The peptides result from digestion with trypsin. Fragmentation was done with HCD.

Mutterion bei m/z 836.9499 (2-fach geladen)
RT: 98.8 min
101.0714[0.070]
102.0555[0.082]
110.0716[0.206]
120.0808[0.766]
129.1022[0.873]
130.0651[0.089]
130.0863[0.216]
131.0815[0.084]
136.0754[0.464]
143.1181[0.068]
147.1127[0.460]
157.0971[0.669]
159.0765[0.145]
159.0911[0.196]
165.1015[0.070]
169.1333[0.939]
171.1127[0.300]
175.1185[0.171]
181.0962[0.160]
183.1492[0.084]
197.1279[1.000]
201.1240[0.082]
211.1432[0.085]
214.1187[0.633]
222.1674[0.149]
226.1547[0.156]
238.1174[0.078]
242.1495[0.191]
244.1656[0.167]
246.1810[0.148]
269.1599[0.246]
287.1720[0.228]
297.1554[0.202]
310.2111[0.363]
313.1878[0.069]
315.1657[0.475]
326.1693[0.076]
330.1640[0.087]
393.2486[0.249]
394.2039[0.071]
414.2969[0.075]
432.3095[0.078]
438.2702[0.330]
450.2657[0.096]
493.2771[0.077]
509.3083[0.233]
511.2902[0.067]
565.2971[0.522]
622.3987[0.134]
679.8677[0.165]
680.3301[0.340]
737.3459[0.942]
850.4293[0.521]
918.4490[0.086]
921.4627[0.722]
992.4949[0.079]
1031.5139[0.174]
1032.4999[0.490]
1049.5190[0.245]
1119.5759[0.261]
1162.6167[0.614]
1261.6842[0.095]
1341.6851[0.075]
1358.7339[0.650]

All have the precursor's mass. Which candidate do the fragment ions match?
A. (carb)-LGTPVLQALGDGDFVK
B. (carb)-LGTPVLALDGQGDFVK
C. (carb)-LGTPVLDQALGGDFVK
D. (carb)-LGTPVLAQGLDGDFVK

The answer is A.

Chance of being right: 0.99
Ions assigned:
Imm-Q: 101.0714
Imm-F: 120.0808
a1: 129.1022
y1-NH3: 130.0863
GT-CO internal: 131.0815
LG-CO internal: 143.1181
y1: 147.1127
b1: 157.0971
GT internal: 159.0765
PV-CO internal: 169.1333
LG internal: 171.1127
PV internal: 197.1279
b2: 214.1187
LQ internal: 242.1495
y2: 246.1810
a3: 287.1720
b3-H2O: 297.1554
PVL internal: 310.2111
LQA internal: 313.1878
b3: 315.1657
y3: 393.2486
b4-H2O: 394.2039
PVLQ internal: 438.2702
b5-H2O: 493.2771
PVLQA internal: 509.3083
b5: 511.2902
y5: 565.2971
y13^2: 679.8677
y6: 680.3301
y7: 737.3459
y8: 850.4293
y9: 921.4627
y10-H2O: 1031.5139
y10-NH3: 1032.4999
y10: 1049.5190
y11: 1162.6167
y12: 1261.6842
y13: 1358.7339